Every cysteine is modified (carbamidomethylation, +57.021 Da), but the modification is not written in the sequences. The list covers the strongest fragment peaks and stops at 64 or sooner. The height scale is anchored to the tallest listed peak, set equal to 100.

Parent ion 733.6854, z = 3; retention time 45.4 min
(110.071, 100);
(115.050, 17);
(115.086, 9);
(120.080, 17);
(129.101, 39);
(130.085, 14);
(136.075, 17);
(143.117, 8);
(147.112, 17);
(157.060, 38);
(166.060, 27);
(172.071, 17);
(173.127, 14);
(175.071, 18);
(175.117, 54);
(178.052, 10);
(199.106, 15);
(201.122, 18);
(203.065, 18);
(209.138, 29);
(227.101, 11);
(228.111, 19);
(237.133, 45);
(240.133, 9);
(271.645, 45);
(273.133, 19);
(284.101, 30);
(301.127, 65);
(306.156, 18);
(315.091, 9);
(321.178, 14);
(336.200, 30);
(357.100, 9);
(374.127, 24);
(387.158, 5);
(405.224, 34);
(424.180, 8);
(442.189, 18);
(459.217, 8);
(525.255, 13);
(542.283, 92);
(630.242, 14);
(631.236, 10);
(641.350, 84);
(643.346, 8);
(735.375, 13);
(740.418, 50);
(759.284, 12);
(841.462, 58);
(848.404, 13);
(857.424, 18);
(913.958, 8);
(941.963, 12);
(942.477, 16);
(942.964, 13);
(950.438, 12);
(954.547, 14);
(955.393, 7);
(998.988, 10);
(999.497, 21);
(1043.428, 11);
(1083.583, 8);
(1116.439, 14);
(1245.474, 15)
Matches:
1. SDNGIQDRDDELTVVHVMR (0.99)
Calculated mass: 2198.0386 Da
Bond coverage: 13 of 18
Protein's organism: Streptomyces coelicolor
Neutral mass: 2198.034 Da
Order taken from the database: S1-D2, I5-D7, R8-D10
Peak annotations: 175.117 -> y1 +R | 306.156 -> y2 +M | 405.224 -> y3 +V | 542.283 -> y4 +H | 271.645 -> y4++ | 641.350 -> y5 +V | 321.178 -> y5++ | 740.418 -> y6 +V | 841.462 -> y7 +T | 954.547 -> y8 +L | 1083.583 -> y9 +E | 735.375 -> y12++ +RDD | 941.963 -> y16++ | 998.988 -> y17++ +N | 203.065 -> b2 +SD | 374.127 -> b4 +NG | 1116.439 -> b10 | 525.255 -> y4-NH3 | 848.404 -> y14-NH3++ | 357.100 -> b4-NH3 | 175.071 -> a2 | 172.071 -> int. NG | 173.127 -> int. TV-CO | 201.122 -> int. TV | 209.138 -> int. VH-CO | 237.133 -> int. VH | 336.200 -> int. VVH | 387.158 -> int. DRD | 110.071 -> immonium H | 999.497 -> y17++ isotope

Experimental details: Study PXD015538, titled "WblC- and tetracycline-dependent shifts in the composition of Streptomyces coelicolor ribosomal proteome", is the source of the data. Origin (species): Streptomyces coelicolor A3(2). YEME cultures treated with 0.25 µg/ml tetracycline for 2 h; 70S ribosomes purified by sucrose gradient, urea denatured, reduced, alkylated, trypsin digested, C18 cleaned; nanoLC C18 100 min gradient, Q Exactive HCD, label-free quantification in MaxQuant. The sample: strain: A3(2); material: 70S ribosome fraction; genotype: wild type; treatment: untreated. Enzyme used for proteolysis: trypsin. Mass spectrometer: Q Exactive. Fragmentation method: HCD.